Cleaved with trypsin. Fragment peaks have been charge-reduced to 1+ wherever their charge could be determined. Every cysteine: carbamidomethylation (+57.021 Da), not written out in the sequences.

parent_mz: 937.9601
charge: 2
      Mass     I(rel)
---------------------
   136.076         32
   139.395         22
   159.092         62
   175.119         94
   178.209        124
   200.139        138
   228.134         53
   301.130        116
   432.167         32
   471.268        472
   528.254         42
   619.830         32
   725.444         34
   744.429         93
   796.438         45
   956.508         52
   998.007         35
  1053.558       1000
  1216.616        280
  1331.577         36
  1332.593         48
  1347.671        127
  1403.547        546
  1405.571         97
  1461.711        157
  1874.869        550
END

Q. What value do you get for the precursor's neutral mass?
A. 1873.906 Da; that is (m/z − 1.00728) times 2.

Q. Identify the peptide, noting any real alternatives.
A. NIWNMYPPDVVLEER (99%)

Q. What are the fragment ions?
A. 1053.558: y_9, 1216.616: y_10, 1461.711: y_12, 200.139: a_2, 1347.671: y_11, 301.130: int WN, 175.119: y_1, 744.429: y_6, 159.092: immonium W, 228.134: b_2, 956.508: y_8, 528.254: b_4, 136.076: immonium Y

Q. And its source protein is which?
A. tRNA (uracil-O(2)-)-methyltransferase (LOC113491733, A0A7E5V8S6, Trichoplusia ni), residues 293 to 307.

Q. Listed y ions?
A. y1, y6, y8, y9, y10, y11 and y12.